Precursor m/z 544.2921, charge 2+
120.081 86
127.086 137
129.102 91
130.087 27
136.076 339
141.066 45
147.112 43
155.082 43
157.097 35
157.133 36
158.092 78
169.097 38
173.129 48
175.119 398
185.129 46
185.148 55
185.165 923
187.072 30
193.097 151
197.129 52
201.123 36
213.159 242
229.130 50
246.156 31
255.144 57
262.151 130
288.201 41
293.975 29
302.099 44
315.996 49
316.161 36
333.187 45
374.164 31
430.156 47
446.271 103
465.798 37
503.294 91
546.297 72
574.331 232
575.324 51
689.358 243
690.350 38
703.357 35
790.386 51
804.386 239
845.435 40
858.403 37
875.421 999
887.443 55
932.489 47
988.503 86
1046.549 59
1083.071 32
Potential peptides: {"VIADDQLSAR": "99%"}
Mods: none
Theoretical neutral mass: 1086.5669 Da
Mass error: +2.5 ppm
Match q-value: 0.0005
Source protein: PCI domain-containing protein (PTSG_05066, F2U9F2)
Species: Salpingoeca rosetta
Observed mass: 1086.570 Da
Stretches of unproven order: none
Peak annotations: 157.133 internal IA-CO, 158.092 y(1)-NH3, 173.129 internal LS-CO, 175.119 y(1), 185.129 internal IA, 185.165 a(2), 187.072 internal AD, 201.123 internal LS, 213.159 b(2), 229.130 y(2)-NH3, 246.156 y(2), 302.099 internal ADD, 316.161 y(3)-NH3, 333.187 y(3), 430.156 internal ADDQ, 446.271 y(4), 574.331 y(5), 689.358 y(6), 804.386 y(7), 858.403 y(8)-NH3, 875.421 y(8), 988.503 y(9)

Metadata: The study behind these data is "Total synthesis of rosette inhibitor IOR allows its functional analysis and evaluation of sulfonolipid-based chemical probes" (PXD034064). Peptides were produced with trypsin as the protease.